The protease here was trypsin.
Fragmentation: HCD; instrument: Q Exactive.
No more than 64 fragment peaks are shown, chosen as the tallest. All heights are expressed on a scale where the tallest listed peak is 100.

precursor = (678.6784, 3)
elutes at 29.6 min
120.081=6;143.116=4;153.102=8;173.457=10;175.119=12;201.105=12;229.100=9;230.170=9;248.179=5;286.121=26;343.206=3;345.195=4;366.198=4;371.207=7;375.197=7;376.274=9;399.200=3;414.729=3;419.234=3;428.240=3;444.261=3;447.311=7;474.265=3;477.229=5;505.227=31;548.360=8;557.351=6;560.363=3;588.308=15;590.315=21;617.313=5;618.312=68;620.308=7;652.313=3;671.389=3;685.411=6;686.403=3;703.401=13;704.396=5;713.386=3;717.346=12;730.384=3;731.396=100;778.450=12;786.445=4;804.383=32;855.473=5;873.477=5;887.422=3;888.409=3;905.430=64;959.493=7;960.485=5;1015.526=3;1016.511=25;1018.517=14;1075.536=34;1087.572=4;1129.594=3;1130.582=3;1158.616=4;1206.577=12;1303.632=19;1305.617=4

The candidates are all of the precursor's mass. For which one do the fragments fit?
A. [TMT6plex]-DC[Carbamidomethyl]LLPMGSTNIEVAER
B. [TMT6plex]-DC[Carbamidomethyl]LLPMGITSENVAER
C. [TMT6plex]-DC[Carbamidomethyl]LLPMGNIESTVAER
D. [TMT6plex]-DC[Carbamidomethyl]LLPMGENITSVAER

Candidate B, [TMT6plex]-DC[Carbamidomethyl]LLPMGITSENVAER.

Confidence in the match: 0.99
Explained peaks:
* 175.119 = y1 +R
* 375.197 = y3 +AE
* 474.265 = y4 +V
* 588.308 = y5 +N
* 717.346 = y6 +E
* 804.383 = y7 +S
* 905.430 = y8 +T
* 1018.517 = y9 +I
* 1075.536 = y10 +G
* 1206.577 = y11 +M
* 1303.632 = y12 +P
* 652.313 = y12++
* 345.195 = b1 +[TMT6plex]-D
* 505.227 = b2 +C[Carbamidomethyl]
* 618.312 = b3 +L
* 731.396 = b4 +L
* 959.493 = b6 +PM
* 1016.511 = b7 +G
* 1129.594 = b8 +I
* 887.422 = y8-H2O
* 888.409 = y8-NH3
* 713.386 = b4-H2O
* 477.229 = a2
* 590.315 = a3
* 703.401 = a4
* 201.105 = PM-CO internal
* 229.100 = PM internal
* 286.121 = PMG internal
* 230.170 = intact tag